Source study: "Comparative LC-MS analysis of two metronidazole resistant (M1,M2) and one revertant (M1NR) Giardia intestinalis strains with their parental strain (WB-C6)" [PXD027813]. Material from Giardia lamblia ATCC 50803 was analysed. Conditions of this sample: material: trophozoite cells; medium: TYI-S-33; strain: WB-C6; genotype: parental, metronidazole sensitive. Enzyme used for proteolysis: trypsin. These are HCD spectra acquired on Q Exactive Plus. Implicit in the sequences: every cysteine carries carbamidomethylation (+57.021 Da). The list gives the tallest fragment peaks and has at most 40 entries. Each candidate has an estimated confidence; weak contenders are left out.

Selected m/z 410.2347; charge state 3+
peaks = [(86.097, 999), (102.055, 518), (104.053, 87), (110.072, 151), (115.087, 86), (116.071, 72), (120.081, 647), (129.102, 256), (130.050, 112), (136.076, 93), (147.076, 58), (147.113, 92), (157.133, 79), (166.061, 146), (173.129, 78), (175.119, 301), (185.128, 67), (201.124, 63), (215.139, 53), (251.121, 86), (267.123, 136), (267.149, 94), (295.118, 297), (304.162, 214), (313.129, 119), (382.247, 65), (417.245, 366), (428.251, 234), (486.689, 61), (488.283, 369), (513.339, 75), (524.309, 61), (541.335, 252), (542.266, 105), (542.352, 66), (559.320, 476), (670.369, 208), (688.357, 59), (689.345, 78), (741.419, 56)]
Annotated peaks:
175.119 → y1 +R
304.162 → y2 +E
417.245 → y3 +L
488.283 → y4 +A
559.320 → y5 +A
688.357 → y6 +E
428.251 → b4
541.335 → b5 +I
741.419 → b7 +EA
524.309 → b5-NH3
513.339 → a5
157.133 → int(LA-CO)
185.128 → int(LA)
86.097 → Imm-L/I
102.055 → Imm-E
ID: KLADIEAALER
Chance of being right: 99%
PTMs: none
Elemental formula: C53H93N15O18
Mass error: -0.0 ppm
Share of listed intensity explained: 55%
Bonds covered: 7 of 10
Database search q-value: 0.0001
Source protein: Uncharacterized protein (GL50803_0024537, A8BML6)
Location: 184-194
Taxon: Giardia intestinalis